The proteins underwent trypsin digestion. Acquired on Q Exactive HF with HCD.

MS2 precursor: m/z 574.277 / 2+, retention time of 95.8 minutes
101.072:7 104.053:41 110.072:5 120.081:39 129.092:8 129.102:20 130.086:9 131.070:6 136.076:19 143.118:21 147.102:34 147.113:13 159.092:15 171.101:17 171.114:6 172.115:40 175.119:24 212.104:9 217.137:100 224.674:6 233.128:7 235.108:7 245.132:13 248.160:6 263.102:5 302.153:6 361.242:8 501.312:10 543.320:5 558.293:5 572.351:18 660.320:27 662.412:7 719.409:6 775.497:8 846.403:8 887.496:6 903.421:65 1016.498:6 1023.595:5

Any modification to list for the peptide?
No, none to report.

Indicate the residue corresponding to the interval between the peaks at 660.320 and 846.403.
A gap of 186.083 fits tryptophan (W), residue mass 186.079.

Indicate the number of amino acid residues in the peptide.
It contains 9 residues.

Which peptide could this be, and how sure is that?
MIGWGNWQR
Confidence: very high, 99%

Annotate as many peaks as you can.
a2 at 217.137 | y7 at 903.421 | immonium M at 104.053 | y5 at 660.320 | y1 at 175.119 | int(IG-CO) at 143.118 | immonium W at 159.092 | b2 at 245.132 | y6 at 846.403 | immonium Q at 101.072 | y8 at 1016.498 | b3 at 302.153 | int(IG) at 171.114

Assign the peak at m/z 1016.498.
m/z 1016.498, ion y8, the last 8 residues (IGWGNWQR), charge 1+.

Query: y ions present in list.
y1, y5, y6, y7 and y8.